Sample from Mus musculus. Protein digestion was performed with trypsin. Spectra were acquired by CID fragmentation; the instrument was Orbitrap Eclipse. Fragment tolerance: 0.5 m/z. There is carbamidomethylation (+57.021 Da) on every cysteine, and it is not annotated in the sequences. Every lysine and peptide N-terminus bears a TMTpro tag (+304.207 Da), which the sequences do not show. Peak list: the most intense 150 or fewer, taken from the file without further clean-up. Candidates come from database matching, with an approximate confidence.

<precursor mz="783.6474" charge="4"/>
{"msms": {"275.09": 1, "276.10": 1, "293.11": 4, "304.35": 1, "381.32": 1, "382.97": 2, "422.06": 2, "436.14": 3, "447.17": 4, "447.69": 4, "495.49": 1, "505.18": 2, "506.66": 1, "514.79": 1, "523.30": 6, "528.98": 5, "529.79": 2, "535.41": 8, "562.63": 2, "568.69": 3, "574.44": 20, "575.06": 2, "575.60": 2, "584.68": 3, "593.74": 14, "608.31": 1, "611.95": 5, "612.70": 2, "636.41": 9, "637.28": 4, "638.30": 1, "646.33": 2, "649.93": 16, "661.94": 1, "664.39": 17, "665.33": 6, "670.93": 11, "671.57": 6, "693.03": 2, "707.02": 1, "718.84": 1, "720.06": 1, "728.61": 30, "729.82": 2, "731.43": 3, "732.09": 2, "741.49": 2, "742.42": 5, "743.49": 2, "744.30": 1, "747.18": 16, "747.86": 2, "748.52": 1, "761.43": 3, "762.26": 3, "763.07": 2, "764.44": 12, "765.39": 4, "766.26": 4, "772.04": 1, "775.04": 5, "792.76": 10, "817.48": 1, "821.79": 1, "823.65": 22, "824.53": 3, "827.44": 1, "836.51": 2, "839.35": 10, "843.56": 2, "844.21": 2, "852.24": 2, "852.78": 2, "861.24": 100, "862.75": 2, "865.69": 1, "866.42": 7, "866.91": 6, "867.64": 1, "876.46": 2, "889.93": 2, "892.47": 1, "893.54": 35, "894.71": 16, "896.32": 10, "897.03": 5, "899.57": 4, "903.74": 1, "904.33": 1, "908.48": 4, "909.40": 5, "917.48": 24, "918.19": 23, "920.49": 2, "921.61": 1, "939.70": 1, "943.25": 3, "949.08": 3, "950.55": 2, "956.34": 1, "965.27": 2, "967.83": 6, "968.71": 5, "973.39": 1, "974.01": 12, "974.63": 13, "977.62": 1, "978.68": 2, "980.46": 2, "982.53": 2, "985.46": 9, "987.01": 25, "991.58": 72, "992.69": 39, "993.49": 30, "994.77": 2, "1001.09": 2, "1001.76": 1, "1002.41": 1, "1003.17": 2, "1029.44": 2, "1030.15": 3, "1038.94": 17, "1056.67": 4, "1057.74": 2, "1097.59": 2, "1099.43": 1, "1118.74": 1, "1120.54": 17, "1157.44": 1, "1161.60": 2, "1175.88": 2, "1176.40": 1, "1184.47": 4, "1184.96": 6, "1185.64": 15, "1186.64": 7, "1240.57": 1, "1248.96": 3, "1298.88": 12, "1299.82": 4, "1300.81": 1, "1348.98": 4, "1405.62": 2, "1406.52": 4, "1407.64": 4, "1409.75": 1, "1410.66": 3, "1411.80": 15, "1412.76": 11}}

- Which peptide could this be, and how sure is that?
  MSIQEYELIHQDKEDESCLR 0.99

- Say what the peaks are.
  523.30 b2, 535.41 y4, 574.44 y11^3+, 636.41 b3, 637.28 b3 M+1, 649.93 y13^3+ or b8^2+, 664.39 y5, 665.33 y5 M+1, 670.93 y8^2+, 728.61 y9^2+, 747.18 y15^3+, 761.43 y6-H2O, 764.44 b4, 765.39 b4 M+1, 775.04 b10^2+, 792.76 y10^2+, 823.65 b15^3+, 839.35 b11^2+, 861.24 y11^2+, 893.54 b5, 894.71 b5 M+1, 896.32 b12^2+, 908.48 y7, 917.48 y12^2+, 974.01 y13^2+, 1038.94 y14^2+, 1056.67 b6, 1057.74 b6 M+1, 1120.54 y15^2+, 1185.64 b7, 1186.64 b7 M+1, 1411.80 b9, 1412.76 b9 M+1

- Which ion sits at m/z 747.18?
  It is y15^3+ at m/z 747.18: the last 15 residues (YELIHQDKEDESCLR), charge 3+.